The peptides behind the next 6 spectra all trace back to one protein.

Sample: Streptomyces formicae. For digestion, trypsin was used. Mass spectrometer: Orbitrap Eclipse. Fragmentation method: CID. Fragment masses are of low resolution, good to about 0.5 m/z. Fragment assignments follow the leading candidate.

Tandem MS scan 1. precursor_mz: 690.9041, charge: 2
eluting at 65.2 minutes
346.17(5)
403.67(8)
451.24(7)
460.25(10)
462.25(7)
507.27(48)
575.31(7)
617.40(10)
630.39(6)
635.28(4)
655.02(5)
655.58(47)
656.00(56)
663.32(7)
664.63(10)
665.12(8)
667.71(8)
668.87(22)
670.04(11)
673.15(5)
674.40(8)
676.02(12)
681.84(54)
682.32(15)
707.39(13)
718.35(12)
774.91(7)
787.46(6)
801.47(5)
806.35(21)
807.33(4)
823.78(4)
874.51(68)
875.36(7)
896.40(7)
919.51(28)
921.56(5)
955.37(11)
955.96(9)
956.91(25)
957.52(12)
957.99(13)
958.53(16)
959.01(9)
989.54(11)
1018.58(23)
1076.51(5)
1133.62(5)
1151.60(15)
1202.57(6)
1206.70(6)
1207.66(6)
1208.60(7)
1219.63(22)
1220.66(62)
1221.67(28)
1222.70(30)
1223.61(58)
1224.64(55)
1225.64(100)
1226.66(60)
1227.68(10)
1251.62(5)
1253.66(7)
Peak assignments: 462.25 [y4+], 575.31 [y5+ +L], 674.40 [y6+ +V], 787.46 [y7+ +L], 874.51 [y8+ +S], 989.54 [y9+ +D], 507.27 [b2+ +(tmtpro)-SD], 707.39 [b4+ +SL], 806.35 [b5+ +V], 919.51 [b6+ +L], 1018.58 [b7+ +V], 1206.70 [b9+ +TS], 346.17 [y3-NH3+], 681.84 [precursor-H2O++], 807.33 [b5+ M+1], 875.36 [y8+ M+1]
Ranking:
1) (tmtpro)-SDSLVLVTSR | firm

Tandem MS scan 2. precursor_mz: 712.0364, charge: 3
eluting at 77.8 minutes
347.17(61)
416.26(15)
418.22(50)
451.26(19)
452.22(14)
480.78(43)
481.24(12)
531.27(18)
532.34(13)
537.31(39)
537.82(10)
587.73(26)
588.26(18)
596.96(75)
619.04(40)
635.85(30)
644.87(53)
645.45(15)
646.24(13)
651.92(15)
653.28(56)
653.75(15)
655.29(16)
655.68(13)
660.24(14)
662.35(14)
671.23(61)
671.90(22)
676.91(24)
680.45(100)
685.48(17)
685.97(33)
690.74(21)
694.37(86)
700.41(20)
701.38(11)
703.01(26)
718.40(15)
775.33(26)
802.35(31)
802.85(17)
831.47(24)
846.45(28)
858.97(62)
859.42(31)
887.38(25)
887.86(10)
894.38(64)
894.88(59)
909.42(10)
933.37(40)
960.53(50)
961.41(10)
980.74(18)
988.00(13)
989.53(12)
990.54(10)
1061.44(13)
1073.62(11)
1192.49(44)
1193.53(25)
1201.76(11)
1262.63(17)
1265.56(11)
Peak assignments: 347.17 [y3+ +GDR], 418.22 [y4+ +A], 531.27 [y5+ +L], 660.24 [y6+ +E], 775.33 [y7+ +D], 846.45 [y8+ +A], 933.37 [y9+ +S], 1061.44 [y10+ +Q], 587.73 [y11++ +L], 718.40 [b4+], 831.47 [b5+ +L], 960.53 [b6+ +E], 1073.62 [b7+ +L], 1201.76 [b8+ +Q], 644.87 [b9++ +S], 680.45 [b10++ +A], 894.38 [b14++], 980.74 [b16++ +GD], 635.85 [b9-H2O++], 802.35 [b12++ or y15++], 858.97 [y16++ or b13++], 961.41 [b6+ M+1]
Ranking:
1) (tmtpro)-LNDALELQSADELAGDR | firm

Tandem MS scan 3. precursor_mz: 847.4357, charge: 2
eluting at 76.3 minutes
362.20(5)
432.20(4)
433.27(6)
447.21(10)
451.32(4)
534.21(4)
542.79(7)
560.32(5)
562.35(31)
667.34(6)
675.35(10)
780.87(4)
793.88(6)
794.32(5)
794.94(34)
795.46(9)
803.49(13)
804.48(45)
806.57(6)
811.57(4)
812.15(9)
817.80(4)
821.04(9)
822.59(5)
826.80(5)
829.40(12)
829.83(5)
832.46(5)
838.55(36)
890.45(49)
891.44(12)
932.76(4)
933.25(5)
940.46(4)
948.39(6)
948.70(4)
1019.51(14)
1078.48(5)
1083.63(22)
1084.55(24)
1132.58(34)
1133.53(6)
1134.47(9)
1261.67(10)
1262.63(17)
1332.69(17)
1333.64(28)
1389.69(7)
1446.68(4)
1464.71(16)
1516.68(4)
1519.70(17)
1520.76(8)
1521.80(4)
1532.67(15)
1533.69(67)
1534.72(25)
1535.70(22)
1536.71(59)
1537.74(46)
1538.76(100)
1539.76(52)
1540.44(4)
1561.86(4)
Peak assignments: 432.20 [y3+ +AWR], 560.32 [y4+ +Q], 803.49 [y6+ +GW], 890.45 [y7+ +S], 1019.51 [y8+ +E], 1132.58 [y9+ +L], 1261.67 [y10+ +E], 1332.69 [y11+ +A], 362.20 [b1+ +(tmtpro)-G], 433.27 [b2+ +A], 562.35 [b3+ +E], 675.35 [b4+ +L], 804.48 [b5+ +E], 948.39 [b7+ +SG], 1134.47 [b8+ +W], 1262.63 [b9+ +Q], 1333.64 [b10+ +A], 1519.70 [b11+ +W], 534.21 [a3+], 838.55 [precursor-H2O++], 1133.53 [y9+ M+1], 1520.76 [b11+ M+1]
Ranking:
1) (tmtpro)-GAELESGWQAWR | firm

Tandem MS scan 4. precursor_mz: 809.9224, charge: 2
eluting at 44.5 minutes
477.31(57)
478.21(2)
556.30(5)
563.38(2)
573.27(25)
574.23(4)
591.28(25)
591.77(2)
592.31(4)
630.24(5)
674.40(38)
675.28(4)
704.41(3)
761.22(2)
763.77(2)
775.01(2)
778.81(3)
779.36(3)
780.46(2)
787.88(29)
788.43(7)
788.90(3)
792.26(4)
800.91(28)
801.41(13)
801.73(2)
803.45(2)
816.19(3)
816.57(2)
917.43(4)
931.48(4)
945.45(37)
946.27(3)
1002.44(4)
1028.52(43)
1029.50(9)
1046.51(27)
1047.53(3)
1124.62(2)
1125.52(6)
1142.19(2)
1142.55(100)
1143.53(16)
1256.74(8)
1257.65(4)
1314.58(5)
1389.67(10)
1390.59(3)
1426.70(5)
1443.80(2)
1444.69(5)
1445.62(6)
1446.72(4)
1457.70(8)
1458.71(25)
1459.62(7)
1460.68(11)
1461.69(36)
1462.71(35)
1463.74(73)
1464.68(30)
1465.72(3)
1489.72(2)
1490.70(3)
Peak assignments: 674.40 [y6+], 803.45 [y7+ +E], 931.48 [y8+ +Q], 1028.52 [y9+ +P], 1142.55 [y10+ +N], 477.31 [b2+ +(tmtpro)-GD], 591.28 [b3+ +N], 945.45 [b6+ +PQE], 1046.51 [b7+ +T], 1256.74 [b9+ +PL], 1444.69 [b11+ +ST], 556.30 [y5-NH3+], 1124.62 [y10-H2O+], 1426.70 [b11-H2O+], 563.38 [a3+], 788.43 [a5+], 917.43 [a6+], 573.27 [b3-H2O+ or y5+], 800.91 [precursor-H2O++], 478.21 [b2+ M+1], 675.28 [y6+ M+1], 946.27 [b6+ M+1], 1047.53 [b7+ M+1]
Ranking:
1) (tmtpro)-GDNPQETPLSTR | firm

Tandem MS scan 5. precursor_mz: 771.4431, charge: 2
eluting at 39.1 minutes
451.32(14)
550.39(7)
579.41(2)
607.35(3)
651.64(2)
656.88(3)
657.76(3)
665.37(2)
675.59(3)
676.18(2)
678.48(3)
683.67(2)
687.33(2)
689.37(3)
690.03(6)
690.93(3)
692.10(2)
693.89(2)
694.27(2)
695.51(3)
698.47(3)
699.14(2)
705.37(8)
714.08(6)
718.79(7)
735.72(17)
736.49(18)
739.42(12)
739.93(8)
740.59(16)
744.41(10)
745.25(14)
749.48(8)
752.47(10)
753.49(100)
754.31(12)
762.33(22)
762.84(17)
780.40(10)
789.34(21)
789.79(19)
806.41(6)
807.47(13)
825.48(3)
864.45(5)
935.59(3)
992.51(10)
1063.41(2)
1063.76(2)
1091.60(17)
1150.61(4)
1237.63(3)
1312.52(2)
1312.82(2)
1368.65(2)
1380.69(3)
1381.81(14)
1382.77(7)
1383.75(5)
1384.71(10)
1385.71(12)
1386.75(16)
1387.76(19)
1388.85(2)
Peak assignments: 550.39 [y2+ +VK(tmtpro)], 678.48 [y3+ +Q], 806.41 [y4+ +Q], 935.59 [y5+ +E], 1063.76 [y6+ +Q], 1150.61 [y7+ +S], 607.35 [b3+ +(tmtpro)-SSQ], 736.49 [b4+ +E], 864.45 [b5+ +Q], 992.51 [b6+ +Q], 1091.60 [b7+ +V], 579.41 [a3+], 451.32 [y1+ or a2+], 762.33 [precursor-H2O++]
Ranking:
1) (tmtpro)-SSQEQQVK(tmtpro) | firm

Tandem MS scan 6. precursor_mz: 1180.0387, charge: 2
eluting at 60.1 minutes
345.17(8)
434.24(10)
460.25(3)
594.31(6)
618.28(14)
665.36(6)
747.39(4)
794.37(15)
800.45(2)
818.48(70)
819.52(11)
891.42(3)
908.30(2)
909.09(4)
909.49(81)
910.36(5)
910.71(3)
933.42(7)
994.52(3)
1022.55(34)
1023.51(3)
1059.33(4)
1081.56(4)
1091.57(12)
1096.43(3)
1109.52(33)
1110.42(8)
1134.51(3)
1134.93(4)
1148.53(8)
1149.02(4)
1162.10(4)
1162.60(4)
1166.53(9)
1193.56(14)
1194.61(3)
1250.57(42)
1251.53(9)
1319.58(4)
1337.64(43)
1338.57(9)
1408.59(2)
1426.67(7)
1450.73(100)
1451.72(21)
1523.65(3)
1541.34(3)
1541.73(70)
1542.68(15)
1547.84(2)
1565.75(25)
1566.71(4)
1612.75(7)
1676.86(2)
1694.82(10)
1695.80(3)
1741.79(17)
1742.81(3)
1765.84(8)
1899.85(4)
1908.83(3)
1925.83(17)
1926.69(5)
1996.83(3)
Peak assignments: 345.17 [y3+ +AVR], 460.25 [y4+ +D], 618.28 [y6+ +SA], 747.39 [y7+ +E], 818.48 [y8+ +A], 933.42 [y9+ +D], 1096.43 [y10+ +Y], 1193.56 [y11+ +P], 1250.57 [y12+ +G], 1337.64 [y13+ +S], 1450.73 [y14+ +L], 1565.75 [y15+ +D], 1694.82 [y16+ +E], 1765.84 [y17+ +A], 1925.83 [y18+ +C(cam)], 434.24 [b1+ +(tmtpro)-E], 594.31 [b2+ +C(cam)], 665.36 [b3+ +A], 794.37 [b4+ +E], 909.49 [b5+ +D], 1022.55 [b6+ +L], 1109.52 [b7+ +S], 1166.53 [b8+ +G], 1426.67 [b10+ +PY], 1541.73 [b11+ +D], 1612.75 [b12+ +A], 1741.79 [b13+ +E], 1899.85 [b15+ +SA], 800.45 [y8-H2O+], 1319.58 [y13-H2O+], 1547.84 [y15-H2O+], 1676.86 [y16-H2O+], 1908.83 [y18-NH3+], 891.42 [b5-H2O+], 1091.57 [b7-H2O+], 1148.53 [b8-H2O+], 1408.59 [b10-H2O+], 1523.65 [b11-H2O+], 1996.83 [b16-H2O+], 994.52 [a6+], 1081.56 [a7+], 819.52 [y8+ M+1], 910.36 [b5+ M+1], 1023.51 [b6+ M+1], 1110.42 [b7+ M+1], 1194.61 [y11+ M+1], 1251.53 [y12+ M+1], 1338.57 [y13+ M+1], 1451.72 [y14+ M+1], 1542.68 [b11+ M+1], 1566.71 [y15+ M+1], 1695.80 [y16+ M+1], 1742.81 [b13+ M+1], 1926.69 [y18+ M+1]
Ranking:
1) (tmtpro)-EC(cam)AEDLSGPYDAESADAVR | firm

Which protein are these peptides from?
AAA+ ATPase domain-containing protein (KY5_5107c, A0A291QFB1).

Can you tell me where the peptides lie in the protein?
GDNPQETPLSTR (311-322), SSQEQQVK (345-352), SDSLVLVTSR (388-397), ECAEDLSGPYDAESADAVR (429-447), LNDALELQSADELAGDR (745-761), GAELESGWQAWR (1068-1079).

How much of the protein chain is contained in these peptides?
The covered part amounts to 78 of 1100 residues (7%).